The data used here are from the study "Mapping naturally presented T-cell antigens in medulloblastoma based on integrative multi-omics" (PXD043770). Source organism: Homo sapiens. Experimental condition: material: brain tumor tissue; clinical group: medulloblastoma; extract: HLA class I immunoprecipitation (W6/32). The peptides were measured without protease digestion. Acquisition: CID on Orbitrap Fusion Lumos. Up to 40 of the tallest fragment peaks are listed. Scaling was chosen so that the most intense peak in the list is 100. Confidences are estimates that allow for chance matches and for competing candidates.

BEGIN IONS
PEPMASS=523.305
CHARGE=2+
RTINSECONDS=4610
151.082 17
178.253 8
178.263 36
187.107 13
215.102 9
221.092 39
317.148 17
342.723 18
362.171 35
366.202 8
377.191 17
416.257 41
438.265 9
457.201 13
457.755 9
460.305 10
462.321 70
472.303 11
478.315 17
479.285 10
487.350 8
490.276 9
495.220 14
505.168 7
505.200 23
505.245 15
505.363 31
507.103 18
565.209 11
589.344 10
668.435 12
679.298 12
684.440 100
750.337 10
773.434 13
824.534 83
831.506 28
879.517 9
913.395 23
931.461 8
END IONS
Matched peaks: y6 = 684.440; y6²⁺ = 342.723; y7 +F = 831.506; y7²⁺ = 416.257; b2 +DV = 215.102; b3 +F = 362.171; b8²⁺ = 457.755; a2 = 187.107
Sequence: DVFPTVVRL, 0.90
Mods: none
Elemental formula: C49H80N12O13
Calculated monoisotopic mass: 1044.5968 Da
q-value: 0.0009
Protein match: Arylsulfatase L (ARSL, P51690)
Position in protein: 413-421
Organism: Homo sapiens